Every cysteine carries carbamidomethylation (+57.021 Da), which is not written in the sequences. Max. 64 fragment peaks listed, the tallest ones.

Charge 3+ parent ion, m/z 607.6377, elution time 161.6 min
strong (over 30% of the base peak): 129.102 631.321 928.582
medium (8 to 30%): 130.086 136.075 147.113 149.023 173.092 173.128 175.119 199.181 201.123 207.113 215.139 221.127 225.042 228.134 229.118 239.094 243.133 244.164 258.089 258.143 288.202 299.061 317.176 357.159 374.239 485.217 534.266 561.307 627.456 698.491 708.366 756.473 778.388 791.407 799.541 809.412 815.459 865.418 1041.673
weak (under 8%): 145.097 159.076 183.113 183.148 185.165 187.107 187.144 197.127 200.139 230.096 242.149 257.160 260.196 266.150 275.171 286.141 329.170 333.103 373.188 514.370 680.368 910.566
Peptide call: KFDLGFTFSFPCVQK, confident, 99%
Modifications: only the fixed ones
Bonds covered: 10 of 14
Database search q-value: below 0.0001
Protein's organism: Schistosoma mansoni
Precursor neutral mass: 1819.891 Da
Fragment annotation: 147.113 y_1 +K; 275.171 y_2 +Q; 374.239 y_3 +V; 534.266 y_4 +C; 631.321 y_5 +P; 778.388 y_6 +F; 865.418 y_7 +S; 561.307 b_5; 708.366 b_6 +F; 809.412 b_7 +T; 129.102 y_1-H2O; 130.086 y_1-NH3; 257.160 y_2-H2O; 258.143 y_2-NH3; 373.188 b_3-H2O; 791.407 b_7-H2O; 286.141 DLG internal; 357.159 PCV internal; 485.217 PCVQ internal

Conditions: Derived from Schistosoma mansoni. The sample: material: male posterior third (back end); time: adult, 45 days after mouse infection; sex: male. The peptides result from digestion with trypsin.